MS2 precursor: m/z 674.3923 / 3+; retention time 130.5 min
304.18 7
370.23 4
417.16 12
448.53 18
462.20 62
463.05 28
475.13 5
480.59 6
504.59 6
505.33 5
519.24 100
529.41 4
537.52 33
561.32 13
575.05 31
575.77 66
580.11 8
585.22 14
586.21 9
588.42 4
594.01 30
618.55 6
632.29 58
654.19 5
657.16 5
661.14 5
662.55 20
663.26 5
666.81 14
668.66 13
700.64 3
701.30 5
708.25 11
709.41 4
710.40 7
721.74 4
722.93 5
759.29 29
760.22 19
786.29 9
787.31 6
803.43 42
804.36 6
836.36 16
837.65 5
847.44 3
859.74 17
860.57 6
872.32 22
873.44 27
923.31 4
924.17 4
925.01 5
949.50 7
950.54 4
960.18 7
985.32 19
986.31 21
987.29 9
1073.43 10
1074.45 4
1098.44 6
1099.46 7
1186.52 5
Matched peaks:
m/z 585.22: y5
m/z 759.29: y7 +SS
m/z 872.32: y8 +L
m/z 985.32: y9 +L
m/z 1098.44: y10 +L
m/z 529.41: b3 +[+229.1629]-LVS
m/z 657.16: b4 +Q
m/z 786.29: b5 +E
m/z 923.31: b6 +H
m/z 462.20: b6^2+
m/z 519.24: b7^2+ +L
m/z 575.77: b8^2+ +L
m/z 632.29: b9^2+ +L
m/z 924.17: b15^2+
m/z 654.19: y6-H2O
m/z 666.81: b10-NH3^2+ or b10-H2O^2+
m/z 668.66: precursor-H2O^3+
m/z 787.31: b5 13C
Hits: {"[+229.1629]-LVSQEHLLLSSPEALR": "almost certain, 99%"}
Calculated monoisotopic mass: 2020.1520 Da; Precursor error: +1.5 ppm; Explained intensity: 46%; Precursor neutral mass: 2020.155 Da

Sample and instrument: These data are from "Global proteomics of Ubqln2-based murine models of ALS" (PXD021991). The study covers Homo sapiens and Mus musculus. Recorded for this sample: material: hippocampus; tmt channels: Ubqln2 knockout and wild type littermates mixed; method: TMT10-plex SPS-MS3, Orbitrap Fusion; fraction: 10. The digestion used trypsin. The peptide ions were fragmented by CID. Fragment m/z values are accurate only to about 0.5.